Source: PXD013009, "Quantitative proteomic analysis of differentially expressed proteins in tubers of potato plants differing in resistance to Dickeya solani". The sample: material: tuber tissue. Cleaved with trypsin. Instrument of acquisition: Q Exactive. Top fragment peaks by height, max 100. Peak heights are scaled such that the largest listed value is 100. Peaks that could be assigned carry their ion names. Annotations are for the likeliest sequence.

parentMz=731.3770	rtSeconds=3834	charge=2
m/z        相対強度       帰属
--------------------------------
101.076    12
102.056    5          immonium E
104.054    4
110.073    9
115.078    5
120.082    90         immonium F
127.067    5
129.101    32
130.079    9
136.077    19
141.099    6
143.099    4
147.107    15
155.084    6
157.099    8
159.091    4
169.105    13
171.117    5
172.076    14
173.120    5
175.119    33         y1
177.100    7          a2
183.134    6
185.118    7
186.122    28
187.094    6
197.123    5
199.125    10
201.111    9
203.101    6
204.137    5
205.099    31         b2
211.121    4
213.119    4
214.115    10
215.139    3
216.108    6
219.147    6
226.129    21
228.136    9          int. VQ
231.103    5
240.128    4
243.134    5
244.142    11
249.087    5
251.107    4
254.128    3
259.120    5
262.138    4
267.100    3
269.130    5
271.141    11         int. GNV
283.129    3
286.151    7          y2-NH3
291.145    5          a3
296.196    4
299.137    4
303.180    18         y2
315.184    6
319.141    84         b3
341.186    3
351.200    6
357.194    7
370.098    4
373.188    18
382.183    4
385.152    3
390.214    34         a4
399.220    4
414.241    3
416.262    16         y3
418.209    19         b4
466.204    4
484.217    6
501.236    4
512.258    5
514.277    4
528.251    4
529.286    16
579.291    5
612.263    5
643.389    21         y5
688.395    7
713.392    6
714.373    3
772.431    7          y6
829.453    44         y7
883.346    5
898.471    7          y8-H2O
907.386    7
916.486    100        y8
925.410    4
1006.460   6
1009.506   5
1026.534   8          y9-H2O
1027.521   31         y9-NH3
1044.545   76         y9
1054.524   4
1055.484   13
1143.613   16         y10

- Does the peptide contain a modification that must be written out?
  No reportable modification.

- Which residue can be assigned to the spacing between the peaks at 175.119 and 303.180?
  A gap of 128.061 fits glutamine (Q), residue mass 128.059.

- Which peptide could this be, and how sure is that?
  FGNVQSGENLLQR
Confidence: 0.99
Other possibilities: none in contention

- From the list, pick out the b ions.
  b2, b3 and b4.

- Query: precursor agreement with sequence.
  The deviation from the calculated m/z of 731.3759 is +1.5 ppm.

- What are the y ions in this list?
  y1, y2, y3, y5, y6, y7, y8, y9 and y10.